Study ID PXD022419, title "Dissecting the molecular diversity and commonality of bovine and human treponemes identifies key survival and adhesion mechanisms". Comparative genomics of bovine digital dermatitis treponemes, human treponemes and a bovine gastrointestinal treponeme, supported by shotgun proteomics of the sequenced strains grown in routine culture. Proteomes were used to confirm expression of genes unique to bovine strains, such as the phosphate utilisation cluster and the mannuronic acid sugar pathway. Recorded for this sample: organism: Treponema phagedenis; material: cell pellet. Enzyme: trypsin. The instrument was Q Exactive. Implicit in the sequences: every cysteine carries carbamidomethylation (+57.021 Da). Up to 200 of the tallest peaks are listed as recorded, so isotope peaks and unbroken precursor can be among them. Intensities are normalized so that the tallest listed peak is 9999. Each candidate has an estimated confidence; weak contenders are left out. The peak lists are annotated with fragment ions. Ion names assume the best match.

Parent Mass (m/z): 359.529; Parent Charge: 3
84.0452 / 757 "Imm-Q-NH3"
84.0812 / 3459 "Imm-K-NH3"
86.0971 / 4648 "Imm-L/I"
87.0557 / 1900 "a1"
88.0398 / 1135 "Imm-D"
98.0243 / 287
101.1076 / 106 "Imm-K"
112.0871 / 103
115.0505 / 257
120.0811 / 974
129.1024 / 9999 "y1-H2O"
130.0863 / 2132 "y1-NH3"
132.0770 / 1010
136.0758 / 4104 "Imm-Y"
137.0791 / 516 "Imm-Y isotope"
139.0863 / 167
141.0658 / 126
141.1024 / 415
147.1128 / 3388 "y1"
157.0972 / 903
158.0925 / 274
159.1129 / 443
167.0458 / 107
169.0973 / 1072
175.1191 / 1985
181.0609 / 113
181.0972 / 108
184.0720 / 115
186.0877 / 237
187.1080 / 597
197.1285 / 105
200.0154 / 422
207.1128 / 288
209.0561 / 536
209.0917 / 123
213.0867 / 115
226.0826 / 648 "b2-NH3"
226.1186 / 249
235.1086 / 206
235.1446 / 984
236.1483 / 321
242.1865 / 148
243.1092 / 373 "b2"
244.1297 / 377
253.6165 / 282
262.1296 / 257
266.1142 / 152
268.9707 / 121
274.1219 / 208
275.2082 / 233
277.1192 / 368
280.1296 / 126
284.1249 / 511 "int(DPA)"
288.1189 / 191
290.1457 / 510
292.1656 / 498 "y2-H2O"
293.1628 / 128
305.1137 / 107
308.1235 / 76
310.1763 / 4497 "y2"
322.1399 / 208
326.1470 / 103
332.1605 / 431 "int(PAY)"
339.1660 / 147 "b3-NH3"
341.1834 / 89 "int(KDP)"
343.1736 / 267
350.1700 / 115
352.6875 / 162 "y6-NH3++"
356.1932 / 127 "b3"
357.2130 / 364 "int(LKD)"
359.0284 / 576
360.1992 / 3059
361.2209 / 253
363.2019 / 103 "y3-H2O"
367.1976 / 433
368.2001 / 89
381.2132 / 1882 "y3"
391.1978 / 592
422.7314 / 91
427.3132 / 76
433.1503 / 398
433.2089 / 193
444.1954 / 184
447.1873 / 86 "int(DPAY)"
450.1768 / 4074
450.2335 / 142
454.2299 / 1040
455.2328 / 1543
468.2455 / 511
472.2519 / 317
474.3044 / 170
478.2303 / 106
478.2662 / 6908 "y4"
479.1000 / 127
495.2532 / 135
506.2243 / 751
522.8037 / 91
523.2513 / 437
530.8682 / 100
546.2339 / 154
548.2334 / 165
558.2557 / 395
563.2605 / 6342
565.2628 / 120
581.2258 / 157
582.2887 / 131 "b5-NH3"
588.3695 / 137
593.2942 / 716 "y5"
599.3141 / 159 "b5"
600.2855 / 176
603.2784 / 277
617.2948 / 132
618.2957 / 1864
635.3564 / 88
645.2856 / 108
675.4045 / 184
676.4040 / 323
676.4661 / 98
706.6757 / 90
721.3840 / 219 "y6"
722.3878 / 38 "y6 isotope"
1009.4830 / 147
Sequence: NQLKDPAYK
Probability: 99%
PTMs: none; Elemental formula: C48H77N13O15; Calculated monoisotopic mass: 1075.5662 Da; Intensity explained: 54%; Observed mass: 1075.565 Da; Stretches of unproven order: N1-Q2